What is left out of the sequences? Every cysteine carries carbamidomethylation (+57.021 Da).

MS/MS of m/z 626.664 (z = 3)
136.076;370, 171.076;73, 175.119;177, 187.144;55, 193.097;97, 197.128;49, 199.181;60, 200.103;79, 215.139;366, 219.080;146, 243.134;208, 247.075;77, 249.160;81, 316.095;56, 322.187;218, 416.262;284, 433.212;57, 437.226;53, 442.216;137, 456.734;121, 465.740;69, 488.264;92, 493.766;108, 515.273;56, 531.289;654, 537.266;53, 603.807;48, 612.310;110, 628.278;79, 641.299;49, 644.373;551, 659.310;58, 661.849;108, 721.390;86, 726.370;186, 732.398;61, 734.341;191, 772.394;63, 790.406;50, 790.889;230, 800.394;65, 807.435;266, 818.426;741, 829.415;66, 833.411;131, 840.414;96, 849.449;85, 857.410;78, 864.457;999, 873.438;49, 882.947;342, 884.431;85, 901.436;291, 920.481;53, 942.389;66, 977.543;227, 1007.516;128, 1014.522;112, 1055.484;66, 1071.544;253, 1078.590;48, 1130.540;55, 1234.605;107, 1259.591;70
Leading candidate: LEGDRQTTLGYIDQLR
How sure: high
Other contenders: none close
Mods: none; Molecular formula: C80H132N24O28; Monoisotopic mass: 1876.9643 Da; Explained intensity: 63%; Bond coverage: 11 of 15; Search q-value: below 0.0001; Residues the ladder does not order: G3-D4, R5-T7, Q14-L15
Peak identities:
175.12: y1+
416.26: y3+
531.29: y4+
644.37: y5+
807.44: y6+
864.46: y7+
977.54: y8+
1078.59: y9+
732.40: y12++
818.43: y14++
882.95: y15++
243.13: b2+
800.39: b7+
901.44: b8+
1014.52: b9+
1071.54: b10+
1234.61: b11+
790.41: y6-NH3+
442.22: b8-H2O++
215.14: a2+
772.39: a7+
873.44: a8+
136.08: imm Y

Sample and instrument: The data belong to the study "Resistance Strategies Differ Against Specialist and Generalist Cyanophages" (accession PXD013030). Sample conditions: organism: Synechococcus; treatment: cyanophage infection. Digestion of the proteins employed trypsin. Fragmentation by HCD; spectra measured on Q Exactive.